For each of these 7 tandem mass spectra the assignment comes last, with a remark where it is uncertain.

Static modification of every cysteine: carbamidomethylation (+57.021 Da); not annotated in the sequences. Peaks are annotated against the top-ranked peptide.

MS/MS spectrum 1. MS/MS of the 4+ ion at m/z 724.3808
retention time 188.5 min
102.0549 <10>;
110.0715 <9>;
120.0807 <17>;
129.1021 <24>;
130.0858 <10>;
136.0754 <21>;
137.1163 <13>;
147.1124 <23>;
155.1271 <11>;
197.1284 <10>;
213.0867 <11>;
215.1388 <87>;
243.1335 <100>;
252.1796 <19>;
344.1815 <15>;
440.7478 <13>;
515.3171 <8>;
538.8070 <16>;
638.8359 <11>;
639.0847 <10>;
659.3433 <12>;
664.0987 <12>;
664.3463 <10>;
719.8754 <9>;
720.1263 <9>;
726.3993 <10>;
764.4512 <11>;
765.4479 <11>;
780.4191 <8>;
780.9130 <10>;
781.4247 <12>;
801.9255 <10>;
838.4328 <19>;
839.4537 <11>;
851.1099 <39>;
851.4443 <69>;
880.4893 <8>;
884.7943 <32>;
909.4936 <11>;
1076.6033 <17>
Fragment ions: y1 at 147.1124, y5 at 515.3171, y8 at 880.4893, y8++ at 440.7478, y10 at 1076.6033, y10++ at 538.8070, y15++ at 780.9130, y16++ at 838.4328, y21+++ at 780.4191, y23+++ at 851.1099, y24+++ at 884.7943, b2 at 243.1335, b3 at 344.1815, y1-H2O at 129.1021, y1-NH3 at 130.0858, y7-NH3 at 726.3993, a2 at 215.1388, precursor-H2O++++ at 719.8754, precursor-NH3++++ at 720.1263, internal PV at 197.1284, internal PD at 213.0867, Imm-E at 102.0549, Imm-H at 110.0715, Imm-F at 120.0807, y23+++ isotope at 851.4443
Putative IDs:
#1 LETPDFQLFKN[+0.9840]GVAQEPVHLDSPAIK	moderate
#2 LETPDFQLFKNGVAQ[+0.9840]EPVHLDSPAIK	very low
Protein's organism: Homo sapiens

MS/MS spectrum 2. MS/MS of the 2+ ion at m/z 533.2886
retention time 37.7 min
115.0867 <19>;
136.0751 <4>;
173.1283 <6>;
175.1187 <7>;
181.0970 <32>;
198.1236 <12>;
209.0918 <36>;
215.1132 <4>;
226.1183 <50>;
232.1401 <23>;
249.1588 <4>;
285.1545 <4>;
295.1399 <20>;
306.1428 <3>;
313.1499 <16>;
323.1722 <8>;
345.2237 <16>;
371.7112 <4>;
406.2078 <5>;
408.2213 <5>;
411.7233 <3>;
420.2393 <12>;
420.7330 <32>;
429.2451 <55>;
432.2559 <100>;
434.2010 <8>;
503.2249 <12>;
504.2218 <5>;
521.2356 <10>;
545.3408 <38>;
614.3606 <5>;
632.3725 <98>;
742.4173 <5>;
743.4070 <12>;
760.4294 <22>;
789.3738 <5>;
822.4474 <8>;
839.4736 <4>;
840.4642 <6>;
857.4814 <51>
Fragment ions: y1 at 175.1187, y2 at 232.1401, y3 at 345.2237, y4 at 432.2559, y5 at 545.3408, y6 at 632.3725, y7 at 760.4294, y8 at 857.4814, y8++ at 429.2451, b2 at 209.0918, b3 at 306.1428, b4 at 434.2010, b5 at 521.2356, y2-NH3 at 215.1132, y6-H2O at 614.3606, y7-H2O at 742.4173, y7-NH3 at 743.4070, y7-H2O++ at 371.7112, y8-H2O at 839.4736, y8-NH3 at 840.4642, y8-H2O++ at 420.2393, y8-NH3++ at 420.7330, b5-H2O at 503.2249, a2 at 181.0970, a4 at 406.2078, internal PQ-CO at 198.1236, internal PQ at 226.1183, internal PQS-H2O at 295.1399, internal PQS at 313.1499, internal PPQ at 323.1722
Putative IDs:
#1 [-17.0265]-QPPQSLSLGR	very high
Mass error: +1.1 ppm
Backbone bonds with an ion: 8 of 9
Protein's organism: Homo sapiens

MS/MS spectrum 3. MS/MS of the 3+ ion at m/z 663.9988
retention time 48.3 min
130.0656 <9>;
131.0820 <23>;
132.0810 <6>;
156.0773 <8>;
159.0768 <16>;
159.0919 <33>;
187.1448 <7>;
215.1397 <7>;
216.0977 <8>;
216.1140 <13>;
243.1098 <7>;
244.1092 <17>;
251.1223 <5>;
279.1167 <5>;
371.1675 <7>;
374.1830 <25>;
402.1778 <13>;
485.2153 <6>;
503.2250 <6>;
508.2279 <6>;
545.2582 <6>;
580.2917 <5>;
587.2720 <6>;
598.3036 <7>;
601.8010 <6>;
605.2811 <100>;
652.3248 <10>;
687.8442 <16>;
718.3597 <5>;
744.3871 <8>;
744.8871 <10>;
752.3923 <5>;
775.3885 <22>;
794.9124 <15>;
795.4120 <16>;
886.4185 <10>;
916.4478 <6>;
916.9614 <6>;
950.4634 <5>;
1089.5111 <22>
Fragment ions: y1 at 156.0773, y2 at 243.1098, y3 at 371.1675, y4 at 508.2279, y5 at 605.2811, y6 at 718.3597, y7 at 775.3885, y10 at 1089.5111, y10++ at 545.2582, y11++ at 601.8010, y12++ at 652.3248, y13++ at 687.8442, y14++ at 744.3871, y15++ at 794.9124, b2 at 159.0768, b3 at 216.0977, b4 at 402.1778, b5 at 503.2250, y5-H2O at 587.2720, y8-NH3 at 886.4185, b5-H2O at 485.2153, b6-H2O at 598.3036, a2 at 131.0820, a4 at 374.1830, internal TL-CO at 187.1448, internal TL at 215.1397, internal GW-CO at 216.1140, internal GW at 244.1092, Imm-W at 159.0919, y14++ isotope at 744.8871, y15++ isotope at 795.4120
Putative IDs:
#1 SAGWTLATLGEQGLPHQSH	very high
Mass error: +2.1 ppm
Backbone bonds with an ion: 15 of 18
Protein's organism: Homo sapiens

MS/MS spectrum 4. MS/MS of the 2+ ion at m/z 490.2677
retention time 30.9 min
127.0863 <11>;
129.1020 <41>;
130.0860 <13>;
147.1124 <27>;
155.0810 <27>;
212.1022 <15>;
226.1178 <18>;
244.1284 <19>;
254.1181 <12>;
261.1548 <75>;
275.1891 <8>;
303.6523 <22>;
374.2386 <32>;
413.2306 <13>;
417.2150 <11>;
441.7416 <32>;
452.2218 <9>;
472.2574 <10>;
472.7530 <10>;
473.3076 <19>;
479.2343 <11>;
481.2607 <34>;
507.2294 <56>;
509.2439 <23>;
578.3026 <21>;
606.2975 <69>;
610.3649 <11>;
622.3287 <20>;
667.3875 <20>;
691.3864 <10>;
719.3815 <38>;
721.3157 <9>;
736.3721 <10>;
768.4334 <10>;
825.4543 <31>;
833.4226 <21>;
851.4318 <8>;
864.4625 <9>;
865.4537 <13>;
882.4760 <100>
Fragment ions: y1 at 147.1124, y2 at 261.1548, y3 at 374.2386, y4 at 473.3076, y5 at 610.3649, y6 at 667.3875, y7 at 768.4334, y8 at 825.4543, y8++ at 413.2306, y9 at 882.4760, y9++ at 441.7416, b2 at 155.0810, b3 at 212.1022, b6 at 507.2294, b6++ at 254.1181, b7 at 606.2975, b7++ at 303.6523, b8 at 719.3815, b9 at 833.4226, b9++ at 417.2150, y1-H2O at 129.1020, y1-NH3 at 130.0860, y2-NH3 at 244.1284, y9-H2O at 864.4625, y9-NH3 at 865.4537, a2 at 127.0863, a6 at 479.2343, a7 at 578.3026, a8 at 691.3864, precursor-H2O++ at 481.2607
Putative IDs:
#1 PGGTGHVINK	very high
Mass error: -3.9 ppm
Backbone bonds with an ion: 9 of 9
Protein's organism: Homo sapiens

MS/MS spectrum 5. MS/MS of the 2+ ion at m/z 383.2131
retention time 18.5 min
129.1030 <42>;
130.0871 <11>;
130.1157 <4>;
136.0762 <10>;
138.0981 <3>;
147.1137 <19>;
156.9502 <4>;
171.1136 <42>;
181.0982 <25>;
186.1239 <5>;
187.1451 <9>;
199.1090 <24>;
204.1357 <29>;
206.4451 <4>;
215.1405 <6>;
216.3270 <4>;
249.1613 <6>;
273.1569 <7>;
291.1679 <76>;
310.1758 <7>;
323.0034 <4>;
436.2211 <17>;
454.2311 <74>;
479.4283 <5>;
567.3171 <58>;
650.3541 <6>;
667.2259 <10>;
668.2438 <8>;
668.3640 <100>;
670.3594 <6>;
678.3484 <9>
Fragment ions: y1 at 147.1137, y2 at 204.1357, y3 at 291.1679, y4 at 454.2311, y5 at 567.3171, y6 at 668.3640, b2 at 199.1090, y1-H2O at 129.1030, y1-NH3 at 130.0871, y2-H2O at 186.1239, y3-H2O at 273.1569, y4-H2O at 436.2211, y6-H2O at 650.3541, b2-H2O at 181.0982, a2 at 171.1136, internal TI-CO at 187.1451, internal TI at 215.1405, Imm-Y at 136.0762
Putative IDs:
#1 PTIYSGK	very high
Mass error: +6.3 ppm
Backbone bonds with an ion: 6 of 6
Protein's organism: Homo sapiens

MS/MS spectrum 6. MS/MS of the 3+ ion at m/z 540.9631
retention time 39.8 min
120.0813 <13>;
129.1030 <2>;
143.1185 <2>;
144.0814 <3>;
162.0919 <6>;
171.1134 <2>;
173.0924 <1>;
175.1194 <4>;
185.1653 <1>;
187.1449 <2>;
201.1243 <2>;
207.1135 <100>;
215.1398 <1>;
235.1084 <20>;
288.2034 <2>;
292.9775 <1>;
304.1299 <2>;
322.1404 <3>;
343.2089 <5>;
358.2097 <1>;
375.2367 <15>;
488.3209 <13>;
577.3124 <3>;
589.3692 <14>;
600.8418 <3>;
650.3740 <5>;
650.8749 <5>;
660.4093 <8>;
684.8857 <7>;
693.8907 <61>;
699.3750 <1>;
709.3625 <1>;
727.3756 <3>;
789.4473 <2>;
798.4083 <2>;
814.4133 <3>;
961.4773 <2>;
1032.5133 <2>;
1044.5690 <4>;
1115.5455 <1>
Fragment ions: y1 at 175.1194, y2 at 288.2034, y3 at 375.2367, y4 at 488.3209, y5 at 589.3692, y6 at 660.4093, y7 at 789.4473, y10 at 1044.5690, y11++ at 600.8418, y12++ at 650.3740, y13++ at 693.8907, b2 at 235.1084, b3 at 322.1404, b5 at 577.3124, b9 at 961.4773, b10 at 1032.5133, y3-NH3 at 358.2097, y13-H2O++ at 684.8857, b3-H2O at 304.1299, b11-H2O at 1115.5455, a2 at 207.1135, internal AT at 173.0924, internal TI-CO at 187.1449, internal IS at 201.1243, internal TI at 215.1398, internal SVR at 343.2089, Imm-F at 120.0813, y12++ isotope at 650.8749
Putative IDs:
#1 SFSVRPGTEATISIR	very high
Mass error: +2.7 ppm
Backbone bonds with an ion: 11 of 14
Protein's organism: Homo sapiens

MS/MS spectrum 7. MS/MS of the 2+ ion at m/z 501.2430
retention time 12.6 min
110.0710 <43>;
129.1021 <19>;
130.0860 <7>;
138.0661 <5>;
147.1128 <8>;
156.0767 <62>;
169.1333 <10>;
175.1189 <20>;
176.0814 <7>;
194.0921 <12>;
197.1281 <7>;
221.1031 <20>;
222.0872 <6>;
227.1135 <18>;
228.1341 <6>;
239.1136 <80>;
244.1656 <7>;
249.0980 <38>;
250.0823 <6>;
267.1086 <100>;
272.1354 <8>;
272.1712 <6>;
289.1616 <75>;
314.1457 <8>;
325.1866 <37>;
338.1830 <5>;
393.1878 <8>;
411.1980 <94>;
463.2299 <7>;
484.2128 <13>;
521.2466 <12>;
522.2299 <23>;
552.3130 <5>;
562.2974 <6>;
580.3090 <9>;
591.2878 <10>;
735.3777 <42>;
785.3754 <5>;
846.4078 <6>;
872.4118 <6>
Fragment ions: y1 at 156.0767, y2 at 227.1135, y3 at 314.1457, y4 at 411.1980, y7 at 735.3777, b2 at 267.1086, b4 at 463.2299, b5 at 591.2878, b8 at 846.4078, y1-H2O at 138.0661, y4-H2O at 393.1878, y5-H2O at 521.2466, y5-NH3 at 522.2299, b2-H2O at 249.0980, a2 at 239.1136, internal PV-CO at 169.1333, internal PV at 197.1281, internal VQ at 228.1341, internal PVQ at 325.1866, internal PVQPSA at 580.3090, Imm-H at 110.0710
Putative IDs:
#1 HEPVQPSAH	very high
Mass error: -1.2 ppm
Backbone bonds with an ion: 6 of 8
Protein's organism: Homo sapiens

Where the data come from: Organism of origin: Homo sapiens. The experiment used HCD for fragmentation.